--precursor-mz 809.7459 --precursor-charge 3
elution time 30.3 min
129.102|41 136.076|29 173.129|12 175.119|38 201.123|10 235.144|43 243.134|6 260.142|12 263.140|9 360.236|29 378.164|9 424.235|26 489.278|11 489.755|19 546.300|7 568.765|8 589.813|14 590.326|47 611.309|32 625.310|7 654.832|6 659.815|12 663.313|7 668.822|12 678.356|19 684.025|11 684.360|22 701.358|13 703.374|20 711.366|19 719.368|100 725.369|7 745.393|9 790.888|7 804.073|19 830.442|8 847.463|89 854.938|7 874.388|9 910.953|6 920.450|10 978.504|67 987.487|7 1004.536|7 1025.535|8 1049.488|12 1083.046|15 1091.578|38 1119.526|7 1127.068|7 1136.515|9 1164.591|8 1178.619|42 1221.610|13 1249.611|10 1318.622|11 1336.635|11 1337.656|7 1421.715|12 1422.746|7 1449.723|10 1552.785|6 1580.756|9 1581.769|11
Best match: VYDERKEESISLMKETEGKR
How sure: very high
Could also be: -
Modified residues: none
Formula: C102H171N29O37S
Calculated monoisotopic mass: 2426.2111 Da
Bond coverage: 16 of 19
From protein: Structural maintenance of chromosomes protein 3 (SMC3, Q9UQE7)
Location: 167-186
Species: Homo sapiens
Neutral mass: 2426.216 Da
Interpreted peaks: y6 = 719.368 | y7 = 847.463 | y8 = 978.504 | y5 = 590.326 | a2 = 235.144 | y10 = 1178.619 | y1 = 175.119 | y9 = 1091.578 | y3 = 360.236 | Imm-Y = 136.076 | y7++ = 424.235 | y17+++ isotope = 684.360 | precursor-NH3+++ = 804.073 | y8++ = 489.755 | y18++ = 1083.046 | y10++ = 589.813 | a10 = 1221.610 | y6-H2O = 701.358 | internal SI-CO = 173.129 | b8 = 1049.488 | internal MK = 260.142 | b11-H2O++ = 659.815 | b11++ = 668.822 | b13 isotope = 1581.769 | b11 = 1336.635 | b11-H2O = 1318.622 | y17+++ = 684.025 | y4 = 489.278 | b7 = 920.450 | internal SI = 201.123 | b10 = 1249.611 | b12 = 1449.723 | b2 = 263.140 | b9 = 1136.515 | y13-H2O++ = 745.393 | b3 = 378.164 | b13 = 1580.756 | y17++ = 1025.535 | b9++ = 568.765 | y7-NH3 = 830.442 | y19++ = 1164.591 | b14++ = 854.938 | y9++ = 546.300 | b19++ = 1127.068 | b10++ = 625.310 | b12++ = 725.369 | b5 = 663.313 | b13++ = 790.888 | b15-NH3++ = 910.953

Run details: Origin (species): Homo sapiens. The sample: clinical group: histologically normal; time: fetal; material: ovary; extract: basic reversed-phase peptide fractionation; method: basic reversed-phase fractionation, LTQ Orbitrap Elite; fraction: 15. Digestion protease: trypsin. Acquired with HCD fragmentation.